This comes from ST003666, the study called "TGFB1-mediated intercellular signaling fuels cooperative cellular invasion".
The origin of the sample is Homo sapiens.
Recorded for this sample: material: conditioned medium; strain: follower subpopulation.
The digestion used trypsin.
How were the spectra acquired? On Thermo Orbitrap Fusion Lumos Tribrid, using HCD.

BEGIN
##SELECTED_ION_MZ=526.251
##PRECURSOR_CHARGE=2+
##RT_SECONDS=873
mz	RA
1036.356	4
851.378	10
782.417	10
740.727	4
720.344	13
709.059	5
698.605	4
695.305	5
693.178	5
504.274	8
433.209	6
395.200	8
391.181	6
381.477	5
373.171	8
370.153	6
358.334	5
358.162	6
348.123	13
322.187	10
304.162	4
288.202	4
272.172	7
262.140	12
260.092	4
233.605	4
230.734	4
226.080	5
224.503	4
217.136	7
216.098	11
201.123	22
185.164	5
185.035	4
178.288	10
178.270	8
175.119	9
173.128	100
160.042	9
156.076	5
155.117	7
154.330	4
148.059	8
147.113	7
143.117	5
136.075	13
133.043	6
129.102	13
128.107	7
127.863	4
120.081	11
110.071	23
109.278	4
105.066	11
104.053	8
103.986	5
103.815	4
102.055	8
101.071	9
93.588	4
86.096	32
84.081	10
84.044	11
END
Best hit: TVMTDLEDK
Confidence: 99%
Modified residues: none; Formula: C43H74N10O18S; Monoisotopic mass: 1050.4903 Da; Matched intensity: 49%; Bond coverage: 7 of 8; From protein: Vesicular integral-membrane protein VIP36 (LMAN2, Q12907); Precursor neutral mass: 1050.487 Da
Fragment ions: Imm-E-H2O 84.044, Imm-K-NH3 84.081, Imm-L/I 86.096, Imm-E 102.055, Imm-M 104.053, y1-H2O 129.102, y1 147.113, a2 173.128, b2 201.123, y2 262.140, internal-MTD 348.123, internal-DLE 358.162, y3-H2O 373.171, y3 391.181, b4 433.209, y4 504.274, y6 720.344, y7 851.378